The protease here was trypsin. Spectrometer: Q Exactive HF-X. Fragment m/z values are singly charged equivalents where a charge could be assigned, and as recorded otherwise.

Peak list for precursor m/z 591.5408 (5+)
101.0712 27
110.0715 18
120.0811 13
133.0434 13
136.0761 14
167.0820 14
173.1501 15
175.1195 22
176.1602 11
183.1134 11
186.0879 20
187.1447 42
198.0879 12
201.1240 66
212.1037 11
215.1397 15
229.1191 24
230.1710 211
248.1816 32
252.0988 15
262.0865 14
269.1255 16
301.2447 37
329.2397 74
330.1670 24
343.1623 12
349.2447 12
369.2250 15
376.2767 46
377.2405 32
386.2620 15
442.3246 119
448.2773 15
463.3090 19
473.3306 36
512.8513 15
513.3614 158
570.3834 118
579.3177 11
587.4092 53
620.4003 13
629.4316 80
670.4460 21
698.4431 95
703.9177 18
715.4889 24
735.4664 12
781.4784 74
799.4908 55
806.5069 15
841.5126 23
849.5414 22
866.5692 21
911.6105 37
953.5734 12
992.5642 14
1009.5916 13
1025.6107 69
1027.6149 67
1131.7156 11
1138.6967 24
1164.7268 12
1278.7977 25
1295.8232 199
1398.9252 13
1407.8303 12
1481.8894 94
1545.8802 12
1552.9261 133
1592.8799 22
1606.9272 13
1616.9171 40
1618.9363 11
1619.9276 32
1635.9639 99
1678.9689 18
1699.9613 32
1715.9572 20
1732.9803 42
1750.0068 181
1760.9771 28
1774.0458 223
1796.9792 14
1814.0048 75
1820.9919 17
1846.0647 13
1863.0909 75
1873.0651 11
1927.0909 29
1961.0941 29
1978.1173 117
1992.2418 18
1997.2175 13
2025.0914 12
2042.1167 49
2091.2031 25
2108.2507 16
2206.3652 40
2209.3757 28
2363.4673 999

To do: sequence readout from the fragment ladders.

Neutral precursor mass: 2952.668 Da, from m/z 591.5408 at charge 5+.

The y series is read from the C-terminus and starts from water plus a proton (19.018):
y1 376.2767: +357.2589 = K(+229.16)
y2 473.3306: +97.0539 = P
y3 629.4316: +156.1010 = R
y5 841.5126: +212.0810 = tentatively D + P, order unknown
y7 1295.8232: +454.3106 = tentatively K(+229.16) + P, order unknown
y(n) 1481.8894: +186.0662 = tentatively W, or A + D, or E + G, order unknown
y(n) 1552.9261: +71.0367 = A
y(n) 1699.9613: +147.0352 = M(+15.99)
y(n) 1814.0048: +114.0435 = N
y(n) 1927.0909: +113.0861 = L/I
y(n) 2042.1167: +115.0258 = D
Interval from the last y ion to the full peptide (MH+): 911.56 = a gap of unknown composition

b series, read from the N-terminus, beginning at a proton (1.007):
b1 329.2397: +328.2324 = V with the terminal +229.16
b2 442.3246: +113.0849 = L/I
b3 513.3614: +71.0368 = A
b4 570.3834: +57.0220 = G
b5 698.4431: +128.0597 = Q
b6 799.4908: +101.0477 = T

Between the cleavages of b 799.4908 and y 2042.1167, by the precursor mass: 113.07 = L/I

That gives [TMT6plex]-VLAGQTLDLNM[Oxidation]A[gap 186.0662][gap 454.3106][gap 212.0810]RPK[TMT6plex]; these steps do not settle the rest. L is written for L/I.

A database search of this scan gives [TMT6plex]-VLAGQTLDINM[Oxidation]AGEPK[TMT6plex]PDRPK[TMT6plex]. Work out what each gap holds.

186.0662 Da is GE, whose residues add up to 186.064.
454.3106 Da is PK[TMT6plex], whose residues add up to 454.311.
212.0810 Da is PD, whose residues add up to 212.080.
Peptide mass: 2952.668 Da (calculated).

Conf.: secure, 99%
Explained peaks: 376.2767 -> y1 | 473.3306 -> y2 | 629.4316 -> y3 | 841.5126 -> y5 | 1295.8232 -> y7 | 1481.8894 -> y9 | 1552.9261 -> y10 | 1699.9613 -> y11 | 1814.0048 -> y12 | 1927.0909 -> y13 | 2042.1167 -> y14 | 329.2397 -> b1 | 442.3246 -> b2 | 513.3614 -> b3 | 570.3834 -> b4 | 698.4431 -> b5 | 799.4908 -> b6 | 1278.7977 -> y7-17 | 1407.8303 -> y8-17 | 1635.9639 -> y11-64 | 1750.0068 -> y12-64 | 1796.9792 -> y12-17 | 1863.0909 -> y13-64 | 1978.1173 -> y14-64 | 2025.0914 -> y14-17 | 2091.2031 -> y15-64 | 781.4784 -> b6-18 | 1009.5916 -> b8-18 | 301.2447 -> a1 | 670.4460 -> a5 | 330.1670 -> TLD internal | 343.1623 -> DIN internal | 101.0712 -> imm Q | 230.1710 -> cleaved tag